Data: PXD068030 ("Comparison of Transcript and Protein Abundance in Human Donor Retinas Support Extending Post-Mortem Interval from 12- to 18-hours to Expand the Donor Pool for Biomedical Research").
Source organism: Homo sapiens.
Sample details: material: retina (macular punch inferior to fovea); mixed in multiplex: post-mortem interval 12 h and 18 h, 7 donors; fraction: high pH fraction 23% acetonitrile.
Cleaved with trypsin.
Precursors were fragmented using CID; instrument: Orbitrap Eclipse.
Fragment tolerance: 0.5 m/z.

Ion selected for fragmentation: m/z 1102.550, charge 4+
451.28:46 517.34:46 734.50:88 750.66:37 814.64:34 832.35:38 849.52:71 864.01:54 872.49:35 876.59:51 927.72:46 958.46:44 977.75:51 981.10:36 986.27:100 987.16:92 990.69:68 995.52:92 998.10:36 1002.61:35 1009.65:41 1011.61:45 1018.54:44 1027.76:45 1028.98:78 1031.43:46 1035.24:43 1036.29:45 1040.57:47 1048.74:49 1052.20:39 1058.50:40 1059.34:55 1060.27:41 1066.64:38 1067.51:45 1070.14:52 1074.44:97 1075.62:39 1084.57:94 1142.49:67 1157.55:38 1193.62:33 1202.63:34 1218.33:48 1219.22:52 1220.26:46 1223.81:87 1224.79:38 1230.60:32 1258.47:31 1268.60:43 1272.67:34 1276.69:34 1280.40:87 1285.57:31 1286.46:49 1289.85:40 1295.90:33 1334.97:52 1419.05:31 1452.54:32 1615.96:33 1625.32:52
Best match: [TMTpro]-TPEVTC[Carbamidomethyl]VVVDVSHEDPEVQFN[Deamidated]WYVDGVEVHNAK[TMTpro] (prob. 55%) / [TMTpro]-TPEVTC[Carbamidomethyl]VVVDVSHEDPEVQFNWYVDGVEVHNAK[TMTpro] isolated at M+1 (prob. 10%) / [TMTpro]-TPEVTC[Carbamidomethyl]VVVDVSHEDPEVQ[Deamidated]FNWYVDGVEVHNAK[TMTpro] (prob. 5%)
Fragment annotation (top candidate): y(1) +K[TMTpro] = 451.28; y(5) = 872.49; y(8) +GVE = 1157.55; y(9) +D = 1272.67; b(5) = 832.35; b(9) = 1289.85; b(16)^2 = 1035.24